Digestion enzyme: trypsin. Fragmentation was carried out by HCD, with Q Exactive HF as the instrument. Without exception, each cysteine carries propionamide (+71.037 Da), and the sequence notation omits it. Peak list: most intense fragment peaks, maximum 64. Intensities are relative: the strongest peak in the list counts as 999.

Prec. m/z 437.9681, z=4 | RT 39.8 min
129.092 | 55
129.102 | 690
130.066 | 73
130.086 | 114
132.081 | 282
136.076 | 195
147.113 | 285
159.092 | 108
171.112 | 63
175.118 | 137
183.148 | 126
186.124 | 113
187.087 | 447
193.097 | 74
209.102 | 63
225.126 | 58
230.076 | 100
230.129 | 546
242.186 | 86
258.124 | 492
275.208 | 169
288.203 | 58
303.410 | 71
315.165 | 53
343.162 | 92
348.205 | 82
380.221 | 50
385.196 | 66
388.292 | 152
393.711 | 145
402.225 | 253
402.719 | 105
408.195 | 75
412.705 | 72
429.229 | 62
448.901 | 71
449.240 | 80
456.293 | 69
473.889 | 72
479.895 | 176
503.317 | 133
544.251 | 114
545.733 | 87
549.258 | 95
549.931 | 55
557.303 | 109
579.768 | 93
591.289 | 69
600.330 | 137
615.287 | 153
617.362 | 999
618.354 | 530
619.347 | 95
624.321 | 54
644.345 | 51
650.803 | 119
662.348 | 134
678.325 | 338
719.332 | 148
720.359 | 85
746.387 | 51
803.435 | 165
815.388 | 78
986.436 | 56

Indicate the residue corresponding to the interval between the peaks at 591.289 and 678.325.
Gap of 87.036 observed, consistent with residue mass 87.032 for serine (S).

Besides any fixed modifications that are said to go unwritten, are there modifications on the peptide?
The answer is no.

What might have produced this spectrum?
TPIHAAATNGHSECLR - near certain

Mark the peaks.
| m/z | ion |
|---|---|
| 171.112 | a2 |
| 175.118 | y1 |
| 225.126 | b4^2+ |
| 288.203 | y2 |
| 408.195 | y6^2+ |
| 412.705 | y15^4+ |
| 479.895 | y13^3+ |
| 544.251 | y9^2+ |
| 549.931 | y15^3+ |
| 579.768 | y10^2+ |
| 591.289 | y4 |
| 615.287 | y11^2+ |
| 644.345 | b7-H2O |
| 650.803 | y12^2+ |
| 678.325 | y5 |
| 719.332 | y13^2+ |
| 815.388 | y6 |
| 986.436 | y8 |